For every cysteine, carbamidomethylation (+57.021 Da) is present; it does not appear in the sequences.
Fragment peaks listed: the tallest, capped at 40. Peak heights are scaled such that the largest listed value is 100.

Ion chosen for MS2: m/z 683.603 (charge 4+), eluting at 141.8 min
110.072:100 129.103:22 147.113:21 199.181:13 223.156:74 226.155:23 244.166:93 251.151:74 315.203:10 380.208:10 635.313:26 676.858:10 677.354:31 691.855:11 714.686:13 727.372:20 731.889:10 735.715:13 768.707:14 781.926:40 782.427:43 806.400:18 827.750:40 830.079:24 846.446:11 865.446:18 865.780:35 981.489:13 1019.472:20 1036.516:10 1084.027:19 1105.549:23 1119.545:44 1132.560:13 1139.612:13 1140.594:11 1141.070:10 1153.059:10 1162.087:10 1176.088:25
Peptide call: HLFEWRWVDIALECERYLAPK (99%)
Modifications: only the fixed ones | Calculated monoisotopic mass: 2730.3741 Da | Neutral mass: 2730.383 Da | Stretches of unproven order: F3-E4, W5-D9, L12-E13, C14-Y17
Peaks accounted for:
m/z 110.07: H immonium
m/z 129.10: y_1-H2O
m/z 147.11: y_1
m/z 223.16: a_2
m/z 226.16: y_2-H2O
m/z 244.17: y_2
m/z 251.15: b_2
m/z 315.20: y_3
m/z 380.21: b_3-H2O
m/z 635.31: b_9++
m/z 691.86: b_10++
m/z 727.37: b_11++
m/z 731.89: y_12++
m/z 735.72: y_17+++
m/z 768.71: b_17+++
m/z 806.40: b_18+++
m/z 827.75: y_19+++
m/z 830.08: b_19+++
m/z 865.45: y_20+++
m/z 865.78: y_20+++ isotope
m/z 1036.52: y_8

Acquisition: The sample is from Homo sapiens. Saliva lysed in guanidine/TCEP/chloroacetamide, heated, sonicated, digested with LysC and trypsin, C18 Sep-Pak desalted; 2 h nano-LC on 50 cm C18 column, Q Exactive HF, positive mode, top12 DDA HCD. Experimental condition: material: stimulated saliva; extract: LysC and trypsin digest; method: nano-LC C18 reversed phase, Q Exactive HF, top12 DDA HCD. The method of fragmentation was HCD.